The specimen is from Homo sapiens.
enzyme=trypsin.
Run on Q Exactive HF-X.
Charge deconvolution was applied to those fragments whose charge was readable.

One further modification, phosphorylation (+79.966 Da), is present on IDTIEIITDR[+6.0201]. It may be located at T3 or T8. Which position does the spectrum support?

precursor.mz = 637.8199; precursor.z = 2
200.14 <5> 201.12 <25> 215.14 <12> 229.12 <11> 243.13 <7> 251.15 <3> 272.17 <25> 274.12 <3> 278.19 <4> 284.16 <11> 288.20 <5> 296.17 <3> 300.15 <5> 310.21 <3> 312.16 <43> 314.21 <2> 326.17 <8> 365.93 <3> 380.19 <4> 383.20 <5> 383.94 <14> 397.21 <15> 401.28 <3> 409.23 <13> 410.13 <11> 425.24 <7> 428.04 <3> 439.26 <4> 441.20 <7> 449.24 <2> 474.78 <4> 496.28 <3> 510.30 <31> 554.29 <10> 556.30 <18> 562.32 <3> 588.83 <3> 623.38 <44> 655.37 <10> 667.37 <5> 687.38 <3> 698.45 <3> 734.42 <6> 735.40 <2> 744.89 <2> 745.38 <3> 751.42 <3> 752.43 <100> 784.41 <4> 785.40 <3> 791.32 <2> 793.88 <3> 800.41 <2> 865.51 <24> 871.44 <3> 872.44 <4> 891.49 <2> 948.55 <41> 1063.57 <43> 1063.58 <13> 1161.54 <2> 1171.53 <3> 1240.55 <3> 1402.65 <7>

It is T3, and not T8, that fits y4 at 510.30, y5 at 623.38 and y6 at 752.43. The modification is assigned to T3: IDT[+79.9663]IEIITDR[+6.0201].

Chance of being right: 99%
Annotated peaks: 201.12 (a2), 215.14 (internal IT), 229.12 (b2), 243.13 (internal IE), 296.17 (y2), 312.16 (b3-H3PO4), 380.19 (y3-NH3), 410.13 (b3), 425.24 (b4-H3PO4), 474.78 (y8-H3PO4^2+), 510.30 (y4), 554.29 (b5-H3PO4), 588.83 (prec-H3PO4^2+), 623.38 (y5), 667.37 (b6-H3PO4), 734.42 (y6-H2O), 735.40 (y6-NH3), 752.43 (y6), 865.51 (y7), 948.55 (y8-H3PO4), 1063.57 (y9-H3PO4)